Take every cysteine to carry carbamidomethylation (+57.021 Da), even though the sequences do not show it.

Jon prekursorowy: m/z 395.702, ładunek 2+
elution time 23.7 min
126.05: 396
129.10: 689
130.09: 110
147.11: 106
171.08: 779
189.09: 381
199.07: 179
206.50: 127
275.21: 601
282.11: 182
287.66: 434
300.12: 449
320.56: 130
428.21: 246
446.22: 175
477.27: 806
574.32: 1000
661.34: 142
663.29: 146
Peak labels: 147.11 is y1+, 275.21 is y2+, 477.27 is y4+, 574.32 is y5+, 287.66 is y5++, 129.10 is y1-H2O+, 130.09 is y1-NH3+, 199.07 is b2-H2O+, 189.09 is a2+, 282.11 is internal PSD-H2O, 300.12 is internal PSD, 428.21 is internal PSDK
Proposed peptides:
* ESPSDKK 99%
Formula: C32H55N9O14
Explained intensity: 73%
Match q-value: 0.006
From protein: Matrin-3 (MATR3, P43243)
Position in protein: 603-609
Observed mass: 789.389 Da

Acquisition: Organism: Homo sapiens. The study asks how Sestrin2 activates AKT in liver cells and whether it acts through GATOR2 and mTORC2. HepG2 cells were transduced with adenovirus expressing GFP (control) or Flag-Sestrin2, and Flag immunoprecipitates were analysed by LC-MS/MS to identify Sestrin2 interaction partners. Conditions of this sample: strain: HepG2; material: cell lysate; extract: anti-Flag pull-down; time: 24 h after adenovirus. The enzyme used for digestion was trypsin. Fragmentation by HCD; spectra measured on Orbitrap Fusion.